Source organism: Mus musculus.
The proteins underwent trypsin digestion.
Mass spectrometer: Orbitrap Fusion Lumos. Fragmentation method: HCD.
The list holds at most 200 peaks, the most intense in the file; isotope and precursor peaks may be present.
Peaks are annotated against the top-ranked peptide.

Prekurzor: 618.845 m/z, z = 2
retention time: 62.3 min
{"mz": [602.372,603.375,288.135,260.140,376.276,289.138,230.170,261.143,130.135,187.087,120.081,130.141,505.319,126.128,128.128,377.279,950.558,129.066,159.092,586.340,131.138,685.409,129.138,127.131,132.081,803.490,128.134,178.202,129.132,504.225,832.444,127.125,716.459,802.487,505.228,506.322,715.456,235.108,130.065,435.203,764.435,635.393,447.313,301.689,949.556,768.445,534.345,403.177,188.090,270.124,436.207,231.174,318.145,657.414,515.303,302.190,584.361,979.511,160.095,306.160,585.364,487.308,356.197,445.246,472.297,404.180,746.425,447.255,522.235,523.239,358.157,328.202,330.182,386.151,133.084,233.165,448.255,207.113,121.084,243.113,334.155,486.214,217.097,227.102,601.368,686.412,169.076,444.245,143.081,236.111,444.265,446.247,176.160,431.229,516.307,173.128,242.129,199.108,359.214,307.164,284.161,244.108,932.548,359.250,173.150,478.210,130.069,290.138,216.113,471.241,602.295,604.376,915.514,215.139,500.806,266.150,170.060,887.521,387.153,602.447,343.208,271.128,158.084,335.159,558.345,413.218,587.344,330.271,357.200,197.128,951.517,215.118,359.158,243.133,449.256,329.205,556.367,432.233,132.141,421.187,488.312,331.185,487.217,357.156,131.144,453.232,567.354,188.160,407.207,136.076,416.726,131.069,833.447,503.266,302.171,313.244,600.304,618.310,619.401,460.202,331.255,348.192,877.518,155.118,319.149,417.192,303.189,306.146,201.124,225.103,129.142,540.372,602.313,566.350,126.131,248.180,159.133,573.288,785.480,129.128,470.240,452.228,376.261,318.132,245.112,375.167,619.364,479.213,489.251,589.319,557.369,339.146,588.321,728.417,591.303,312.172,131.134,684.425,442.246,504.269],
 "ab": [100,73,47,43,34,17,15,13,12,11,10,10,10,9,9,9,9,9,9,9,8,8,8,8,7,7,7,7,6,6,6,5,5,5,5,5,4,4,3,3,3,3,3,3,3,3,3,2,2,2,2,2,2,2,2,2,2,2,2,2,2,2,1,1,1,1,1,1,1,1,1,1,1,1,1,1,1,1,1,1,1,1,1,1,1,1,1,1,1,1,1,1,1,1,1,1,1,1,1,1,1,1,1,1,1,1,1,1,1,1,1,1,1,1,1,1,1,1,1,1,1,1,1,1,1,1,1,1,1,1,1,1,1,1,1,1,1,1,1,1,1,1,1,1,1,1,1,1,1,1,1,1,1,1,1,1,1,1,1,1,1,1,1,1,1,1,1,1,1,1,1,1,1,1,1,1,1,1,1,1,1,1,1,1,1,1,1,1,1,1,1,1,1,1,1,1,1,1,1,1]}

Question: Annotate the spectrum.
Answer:
376.276 y1 +K[TMT6plex]
505.319 y2 +E
602.372 y3 +P
715.456 y4 +I
802.487 y5 +S
949.556 y6 +F
288.135 b2 +TW
435.203 b3 +F
522.235 b4 +S
359.250 y1-NH3
487.308 y2-H2O
584.361 y3-H2O
270.124 b2-H2O
417.192 b3-H2O
504.225 b4-H2O
260.140 a2
407.207 a3
173.128 internal SI-CO
199.108 internal PE-CO
201.124 internal SI
207.113 internal FS-CO
217.097 internal FS-H2O
227.102 internal PE
235.108 internal FS
306.160 internal WF-CO
330.182 internal FSI-H2O
334.155 internal WF
348.192 internal FSI
403.177 internal WFS-H2O
421.187 internal WFS
445.246 internal FSIP
120.081 Imm-F
159.092 Imm-W
230.170 whole tag
126.128 reporter
126.131 reporter
127.125 reporter
127.131 reporter
128.128 reporter
128.134 reporter
129.128 reporter
129.132 reporter
129.138 reporter
129.142 reporter
130.135 reporter
130.141 reporter
131.134 reporter
131.138 reporter
131.144 reporter
121.084 Imm-F 13C
132.141 reporter 13C
160.095 Imm-W 13C
231.174 whole tag 13C
236.111 internal FS 13C
261.143 a2 13C
271.128 b2-H2O 13C
289.138 b2 13C
290.138 b2 13C2
331.185 internal FSI-H2O 13C
377.279 y1 13C
404.180 internal WFS-H2O 13C
488.312 y2-H2O 13C
506.322 y2 13C
603.375 y3 13C
604.376 y3 13C2

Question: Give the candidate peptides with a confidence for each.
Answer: TWFSIPEK[TMT6plex]
How sure: confident, 99%

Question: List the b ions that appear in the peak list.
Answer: b2, b3 and b4.